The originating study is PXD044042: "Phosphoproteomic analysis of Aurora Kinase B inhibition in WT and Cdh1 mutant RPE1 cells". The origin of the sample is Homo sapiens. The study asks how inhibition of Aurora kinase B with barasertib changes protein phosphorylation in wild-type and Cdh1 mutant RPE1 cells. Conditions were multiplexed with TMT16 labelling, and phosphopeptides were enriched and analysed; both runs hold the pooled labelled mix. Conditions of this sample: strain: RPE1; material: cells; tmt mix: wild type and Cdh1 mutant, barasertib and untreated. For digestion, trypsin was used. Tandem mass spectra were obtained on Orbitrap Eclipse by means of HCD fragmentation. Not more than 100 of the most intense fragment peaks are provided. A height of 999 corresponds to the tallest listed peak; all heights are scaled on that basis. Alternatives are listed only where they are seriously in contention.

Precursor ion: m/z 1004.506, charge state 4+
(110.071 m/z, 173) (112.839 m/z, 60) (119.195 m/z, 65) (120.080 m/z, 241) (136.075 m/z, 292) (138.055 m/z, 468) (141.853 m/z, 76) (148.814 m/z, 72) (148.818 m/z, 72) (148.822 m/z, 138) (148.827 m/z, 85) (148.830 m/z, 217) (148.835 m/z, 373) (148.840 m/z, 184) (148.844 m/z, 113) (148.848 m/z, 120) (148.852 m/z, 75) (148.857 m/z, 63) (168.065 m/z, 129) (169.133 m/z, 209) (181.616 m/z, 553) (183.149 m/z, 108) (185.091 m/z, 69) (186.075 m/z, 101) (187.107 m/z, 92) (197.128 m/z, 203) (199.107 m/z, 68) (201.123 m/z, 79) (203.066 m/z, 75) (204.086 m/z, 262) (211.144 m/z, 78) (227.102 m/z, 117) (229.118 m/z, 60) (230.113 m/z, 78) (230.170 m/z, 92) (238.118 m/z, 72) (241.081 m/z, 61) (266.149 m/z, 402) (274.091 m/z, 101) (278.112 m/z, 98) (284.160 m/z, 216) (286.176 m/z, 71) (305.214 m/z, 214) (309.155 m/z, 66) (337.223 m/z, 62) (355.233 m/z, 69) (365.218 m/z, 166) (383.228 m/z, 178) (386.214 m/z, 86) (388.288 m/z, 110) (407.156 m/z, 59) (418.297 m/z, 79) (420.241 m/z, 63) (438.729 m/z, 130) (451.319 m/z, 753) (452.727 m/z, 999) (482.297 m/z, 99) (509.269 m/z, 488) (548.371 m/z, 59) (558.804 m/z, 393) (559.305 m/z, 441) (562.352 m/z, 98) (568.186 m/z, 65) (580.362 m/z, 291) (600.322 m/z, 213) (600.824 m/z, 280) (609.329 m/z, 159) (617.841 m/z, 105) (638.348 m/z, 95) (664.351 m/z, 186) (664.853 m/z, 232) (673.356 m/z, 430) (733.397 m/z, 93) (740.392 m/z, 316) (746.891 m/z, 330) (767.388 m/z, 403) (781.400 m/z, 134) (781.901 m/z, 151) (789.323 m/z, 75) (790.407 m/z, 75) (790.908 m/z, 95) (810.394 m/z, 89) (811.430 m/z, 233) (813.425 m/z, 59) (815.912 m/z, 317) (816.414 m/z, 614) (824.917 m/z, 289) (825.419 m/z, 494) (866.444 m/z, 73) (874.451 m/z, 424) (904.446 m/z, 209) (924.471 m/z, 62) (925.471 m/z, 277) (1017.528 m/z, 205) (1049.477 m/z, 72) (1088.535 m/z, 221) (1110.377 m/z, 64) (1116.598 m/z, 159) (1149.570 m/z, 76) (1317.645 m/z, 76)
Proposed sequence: (+304.21)-DAFEHIVTQFSSVPVSVVSDSYDIYNAC(+57.02)EK(+304.21) (prob. 0.99)
Elemental formula: C167[13C]14H274N38[15N]4O58S
Monoisotopic mass: 4013.9854 Da
Bonds covered: 16 of 29
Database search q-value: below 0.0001
Source protein: Nicotinamide phosphoribosyltransferase (NAMPT, P43490)
Residues: 260-289
Species: Homo sapiens
Neutral mass: 4013.995 Da
Order taken from the database: A2-F3, S12-I24
Peak annotations: 452.727 -> b5 2+; 451.319 -> y1; 825.419 -> b12-H2O 2+ M+1; 509.269 -> b6 2+; 559.305 -> b7 2+ M+1; 673.356 -> b9 2+; 874.451 -> b13-H2O 2+; 767.388 -> b4; 266.149 -> internal SVP-H2O; 558.804 -> b7 2+; 746.891 -> b10 2+; 740.392 -> y3; 136.075 -> imm(Y); 580.362 -> y2; 824.917 -> b12-H2O 2+; 600.824 -> b8-H2O 2+ M+1; 925.471 -> y5; 120.080 -> imm(F); 811.430 -> y4; 664.853 -> b9-H2O 2+ M+1; 1088.535 -> y6; 284.160 -> internal SVP; 305.214 -> tag ion; 600.322 -> b8-H2O 2+; 169.133 -> internal VP-CO; 904.446 -> b5; 1017.528 -> b6; 197.128 -> internal VP; 664.351 -> b9-H2O 2+; 383.228 -> internal SVPV; 110.071 -> imm(H); 609.329 -> b8 2+; 1116.598 -> b7; 781.901 -> b11-H2O 2+ M+1; 781.400 -> b11-H2O 2+; 482.297 -> internal PVSVV; 562.352 -> y2-H2O; 278.112 -> internal YN; 790.908 -> b11 2+ M+1; 638.348 -> b3; 187.107 -> internal SV; 201.123 -> internal VT; 230.113 -> internal TQ; 790.407 -> b11 2+; 203.066 -> internal SD; 286.176 -> internal VSV; 420.241 -> b1; 229.118 -> internal DI